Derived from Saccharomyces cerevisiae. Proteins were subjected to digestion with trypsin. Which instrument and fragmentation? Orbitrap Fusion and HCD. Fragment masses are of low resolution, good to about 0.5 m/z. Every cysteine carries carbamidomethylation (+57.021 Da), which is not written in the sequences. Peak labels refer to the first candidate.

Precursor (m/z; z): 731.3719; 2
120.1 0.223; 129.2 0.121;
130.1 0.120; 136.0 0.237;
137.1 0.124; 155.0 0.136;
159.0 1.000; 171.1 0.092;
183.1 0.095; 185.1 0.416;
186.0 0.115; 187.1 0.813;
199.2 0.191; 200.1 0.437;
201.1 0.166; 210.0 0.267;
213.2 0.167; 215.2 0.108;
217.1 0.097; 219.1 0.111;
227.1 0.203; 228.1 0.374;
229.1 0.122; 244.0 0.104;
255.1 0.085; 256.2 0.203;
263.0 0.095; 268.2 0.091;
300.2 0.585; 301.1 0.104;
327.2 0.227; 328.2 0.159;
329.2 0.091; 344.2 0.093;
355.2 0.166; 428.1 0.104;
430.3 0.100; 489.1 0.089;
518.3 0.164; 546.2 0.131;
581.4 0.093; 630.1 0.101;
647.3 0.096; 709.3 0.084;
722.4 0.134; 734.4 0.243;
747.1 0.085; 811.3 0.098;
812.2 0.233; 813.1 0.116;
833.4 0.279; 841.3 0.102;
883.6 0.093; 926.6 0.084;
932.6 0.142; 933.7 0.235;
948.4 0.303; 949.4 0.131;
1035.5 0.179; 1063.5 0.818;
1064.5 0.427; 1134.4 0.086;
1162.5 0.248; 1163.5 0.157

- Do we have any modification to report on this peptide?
  Yes. To be listed: a heavy SILAC label on K12.

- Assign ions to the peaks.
  y1 = 155.0, y2 = 256.2, y3 = 355.2, y4 = 518.3, y5 = 647.3, y6 = 833.4, y7 = 948.4, y8 = 1063.5, y9 = 1162.5, b2 = 187.1, b3 = 300.2, p-H2O++ = 722.4, immonium Y = 136.0, y7 13C = 949.4, y8 13C = 1064.5, y9 13C = 1163.5

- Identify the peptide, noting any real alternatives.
  SVLVDDWEYVTK(+8.01)
P(correct): 99%

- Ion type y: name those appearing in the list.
  y1, y2, y3, y4, y5, y6, y7, y8 and y9.